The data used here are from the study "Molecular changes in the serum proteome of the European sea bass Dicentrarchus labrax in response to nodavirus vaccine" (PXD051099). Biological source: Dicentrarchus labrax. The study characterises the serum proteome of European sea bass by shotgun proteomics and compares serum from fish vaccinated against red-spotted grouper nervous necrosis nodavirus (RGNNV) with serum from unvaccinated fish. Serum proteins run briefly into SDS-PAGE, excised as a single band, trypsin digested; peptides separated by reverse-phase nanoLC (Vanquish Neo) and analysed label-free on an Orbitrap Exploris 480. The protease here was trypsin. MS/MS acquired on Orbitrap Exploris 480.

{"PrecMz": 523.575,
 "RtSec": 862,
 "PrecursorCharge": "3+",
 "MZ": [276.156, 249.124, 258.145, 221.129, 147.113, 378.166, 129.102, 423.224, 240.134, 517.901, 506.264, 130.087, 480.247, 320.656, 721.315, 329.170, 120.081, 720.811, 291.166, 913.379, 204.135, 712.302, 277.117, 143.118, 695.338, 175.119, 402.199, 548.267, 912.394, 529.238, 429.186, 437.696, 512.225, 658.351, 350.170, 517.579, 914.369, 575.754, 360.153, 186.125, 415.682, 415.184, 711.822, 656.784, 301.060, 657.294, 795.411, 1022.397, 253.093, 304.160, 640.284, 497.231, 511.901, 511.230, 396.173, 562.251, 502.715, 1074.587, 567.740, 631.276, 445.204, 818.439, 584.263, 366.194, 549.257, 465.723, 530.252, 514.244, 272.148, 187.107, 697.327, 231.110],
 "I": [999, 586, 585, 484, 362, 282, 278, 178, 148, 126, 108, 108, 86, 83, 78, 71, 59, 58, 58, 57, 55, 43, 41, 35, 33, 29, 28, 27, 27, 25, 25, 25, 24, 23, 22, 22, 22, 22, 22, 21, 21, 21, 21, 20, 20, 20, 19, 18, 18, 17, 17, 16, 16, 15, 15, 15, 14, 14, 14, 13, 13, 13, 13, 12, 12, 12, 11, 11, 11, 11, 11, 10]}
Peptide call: KQREN(+0.98)GC(+57.02)FEQSGK
Certainty: probable
Not ruled out: KQ(+0.98)RENGC(+57.02)FEQSGK [unlikely]
Localization is not certain.
Elemental formula: C63H101N21O24S
Theoretical neutral mass: 1567.7049 Da
Bond coverage: 9 of 12
Order taken from the database: R3-N5, G6-C7
Matched peaks for the leading candidate: 147.11 y1, 129.10 y1-H2O, 240.13 b2-NH3, 517.90 prec-NH3 3+, 130.09 y1-NH3, 320.66 b5-NH3 2+, 721.32 y12 2+ M+1, 329.17 b5 2+, 120.08 b2-H2O 2+, 720.81 y12 2+, 291.17 y3, 204.14 y2, 712.30 y12-NH3 2+, 695.34 y6, 402.20 y4-NH3, 548.27 y5, 912.39 y8, 529.24 int QREN(+0.98), 429.19 b7-NH3 2+, 437.70 b7 2+, 575.75 b9 2+, 186.13 y2-H2O, 656.78 y11 2+, 511.23 b8 2+, 502.72 b8-NH3 2+, 530.25 y5-H2O, 187.11 y2-NH3, 697.33 b6-NH3